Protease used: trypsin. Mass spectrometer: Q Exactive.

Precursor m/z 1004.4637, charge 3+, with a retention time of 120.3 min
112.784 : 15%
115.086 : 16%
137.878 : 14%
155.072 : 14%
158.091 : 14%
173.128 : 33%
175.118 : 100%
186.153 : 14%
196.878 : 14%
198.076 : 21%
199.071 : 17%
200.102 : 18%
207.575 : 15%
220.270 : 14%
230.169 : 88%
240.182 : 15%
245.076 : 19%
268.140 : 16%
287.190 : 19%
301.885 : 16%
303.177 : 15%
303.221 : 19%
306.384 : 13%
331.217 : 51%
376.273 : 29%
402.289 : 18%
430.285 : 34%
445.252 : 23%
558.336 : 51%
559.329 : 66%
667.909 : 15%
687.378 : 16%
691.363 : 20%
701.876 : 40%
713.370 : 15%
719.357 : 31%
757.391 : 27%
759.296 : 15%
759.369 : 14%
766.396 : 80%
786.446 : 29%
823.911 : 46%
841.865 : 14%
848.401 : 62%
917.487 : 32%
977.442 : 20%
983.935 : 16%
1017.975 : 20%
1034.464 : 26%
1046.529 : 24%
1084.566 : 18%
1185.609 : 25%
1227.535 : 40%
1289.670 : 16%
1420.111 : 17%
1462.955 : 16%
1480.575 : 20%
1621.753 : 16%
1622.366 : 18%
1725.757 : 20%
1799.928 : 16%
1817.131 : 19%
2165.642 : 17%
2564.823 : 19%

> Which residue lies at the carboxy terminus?
Arginine, symbol R.

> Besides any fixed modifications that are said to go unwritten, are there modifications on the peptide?
Yes, it is modified: a TMT 6/10/11-plex tag on the N-terminus and carbamidomethylation on C4.

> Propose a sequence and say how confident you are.
[TMT6plex]-TVEC[Carbamidomethyl]EEGSEDDESLREMVELAAQR (99%)

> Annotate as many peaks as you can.
158.091 = y1-NH3; 175.118 = y1; 200.102 = internal-AQ; 230.169 = tag ion; 245.076 = internal-ED; 303.177 = y2; 303.221 = a1; 331.217 = b1; 402.289 = a2; 430.285 = b2; 445.252 = y4; 558.336 = y5; 559.329 = b3; 687.378 = y6; 691.363 = a4; 701.876 = y12^2+; 719.357 = b4; 757.391 = y13-H2O^2+; 766.396 = y13^2+; 786.446 = y7; 823.911 = y14^2+; 848.401 = b5; 917.487 = y8; 977.442 = b6; 1017.975 = y18^2+; 1034.464 = b7; 1046.529 = y9; 1185.609 = y10-NH3; 1227.535 = b19^2+

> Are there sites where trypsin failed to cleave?
The sequence shows 1: after R15.

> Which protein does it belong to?
Cleavage and polyadenylation specificity factor subunit 3 (CPSF3, Q9UKF6), residues 652 to 675.

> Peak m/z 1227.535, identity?
m/z 1227.535 corresponds to b19^2+, i.e. the first 19 residues (TVECEEGSEDDESLREMVE), charge 2+.